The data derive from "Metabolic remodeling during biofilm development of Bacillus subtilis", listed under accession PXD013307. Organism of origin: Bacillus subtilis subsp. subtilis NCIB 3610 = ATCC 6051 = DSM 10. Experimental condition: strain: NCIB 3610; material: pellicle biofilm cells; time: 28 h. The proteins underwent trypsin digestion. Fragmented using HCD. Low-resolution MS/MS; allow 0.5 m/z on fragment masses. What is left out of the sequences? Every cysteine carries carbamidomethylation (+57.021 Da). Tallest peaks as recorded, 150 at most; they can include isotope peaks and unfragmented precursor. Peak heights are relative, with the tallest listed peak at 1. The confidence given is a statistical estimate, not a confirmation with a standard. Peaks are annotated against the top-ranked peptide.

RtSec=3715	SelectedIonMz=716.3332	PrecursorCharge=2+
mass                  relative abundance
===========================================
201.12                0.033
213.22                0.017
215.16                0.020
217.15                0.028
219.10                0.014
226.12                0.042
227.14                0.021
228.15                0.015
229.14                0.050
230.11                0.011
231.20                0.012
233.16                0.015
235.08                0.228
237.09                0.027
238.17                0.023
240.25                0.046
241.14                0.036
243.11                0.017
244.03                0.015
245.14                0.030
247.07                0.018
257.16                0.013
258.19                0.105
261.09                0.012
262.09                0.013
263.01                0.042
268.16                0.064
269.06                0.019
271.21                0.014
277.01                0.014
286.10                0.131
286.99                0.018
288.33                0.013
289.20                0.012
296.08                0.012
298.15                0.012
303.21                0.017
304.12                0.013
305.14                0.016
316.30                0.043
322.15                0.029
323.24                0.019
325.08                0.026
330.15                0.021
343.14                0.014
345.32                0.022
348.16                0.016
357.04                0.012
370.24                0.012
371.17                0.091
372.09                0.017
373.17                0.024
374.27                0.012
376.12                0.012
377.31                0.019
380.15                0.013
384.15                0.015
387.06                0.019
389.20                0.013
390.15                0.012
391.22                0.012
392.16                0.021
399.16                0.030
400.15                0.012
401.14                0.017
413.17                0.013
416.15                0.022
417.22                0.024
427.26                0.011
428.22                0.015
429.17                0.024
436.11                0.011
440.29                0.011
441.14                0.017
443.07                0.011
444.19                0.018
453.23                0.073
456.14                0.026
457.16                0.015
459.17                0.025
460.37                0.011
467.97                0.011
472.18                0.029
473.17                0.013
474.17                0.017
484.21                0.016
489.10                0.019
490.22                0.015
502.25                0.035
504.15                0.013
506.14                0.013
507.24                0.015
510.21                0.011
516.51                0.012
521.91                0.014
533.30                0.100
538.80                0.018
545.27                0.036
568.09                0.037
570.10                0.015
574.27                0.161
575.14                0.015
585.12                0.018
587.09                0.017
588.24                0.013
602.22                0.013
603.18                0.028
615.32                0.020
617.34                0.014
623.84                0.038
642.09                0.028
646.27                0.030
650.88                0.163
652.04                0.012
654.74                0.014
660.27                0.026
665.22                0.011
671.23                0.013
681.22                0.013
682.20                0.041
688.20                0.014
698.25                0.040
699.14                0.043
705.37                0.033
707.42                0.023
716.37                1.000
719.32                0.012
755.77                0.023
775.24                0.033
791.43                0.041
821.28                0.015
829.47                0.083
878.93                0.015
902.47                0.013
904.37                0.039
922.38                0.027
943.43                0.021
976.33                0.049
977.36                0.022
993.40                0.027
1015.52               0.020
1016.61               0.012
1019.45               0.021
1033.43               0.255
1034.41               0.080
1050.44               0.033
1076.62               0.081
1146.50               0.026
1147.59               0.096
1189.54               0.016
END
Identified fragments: 201.12 a2, 229.14 b2, 258.19 a3, 268.16 b3-H2O, 286.10 b3, 305.14 y2-NH3, 322.15 y2, 371.17 a4, 399.16 b4, 428.22 a5, 453.23 y3, 456.14 b5, 568.09 y4, 574.27 y9++, 603.18 b6, 650.88 y11++, 665.22 y5-NH3, 682.20 y5, 707.42 prec-H2O++, 829.47 y6, 976.33 y7, 977.36 y7 M+1, 1033.43 y8, 1034.41 y8 M+1, 1146.50 y9
Peptide matches:
#1 MPGIGFFNDMFR (secure, 99%)
Modified residues: none | Calculated mass: 1430.6475 Da | Precursor error: +3.0 ppm | Explained intensity: 30% | Bond coverage: 10 of 11 | Organism: Bacillus subtilis | Precursor neutral mass: 1430.652 Da